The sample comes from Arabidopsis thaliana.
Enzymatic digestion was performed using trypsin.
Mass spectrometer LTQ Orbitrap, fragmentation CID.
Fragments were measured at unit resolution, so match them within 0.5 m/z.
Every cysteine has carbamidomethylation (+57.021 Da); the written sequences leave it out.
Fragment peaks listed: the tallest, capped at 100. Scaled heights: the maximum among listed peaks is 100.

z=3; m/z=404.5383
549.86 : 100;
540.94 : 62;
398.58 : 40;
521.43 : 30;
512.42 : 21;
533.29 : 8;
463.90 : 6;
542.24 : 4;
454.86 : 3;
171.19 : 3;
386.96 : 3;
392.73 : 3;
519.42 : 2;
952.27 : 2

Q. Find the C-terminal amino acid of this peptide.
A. Lysine, i.e. K.

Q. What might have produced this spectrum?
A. IGDMNFHLHK
Confidence: almost certain

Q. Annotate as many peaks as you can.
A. 463.90 = y7++, 521.43 = y8++, 549.86 = y9++, 171.19 = b2, 533.29 = b9++, 454.86 = y7-H2O++, 512.42 = y8-H2O++, 540.94 = y9-H2O++

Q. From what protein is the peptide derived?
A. Root phototropism protein 3 (RPT3, Q9FMF5), residues 60 to 69 (shared; other genes: 3).

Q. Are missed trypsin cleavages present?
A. None.

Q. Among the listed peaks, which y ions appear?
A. y7, y8 and y9.

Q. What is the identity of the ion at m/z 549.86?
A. m/z 549.86: y9++, the last 9 residues (GDMNFHLHK), charge 2+.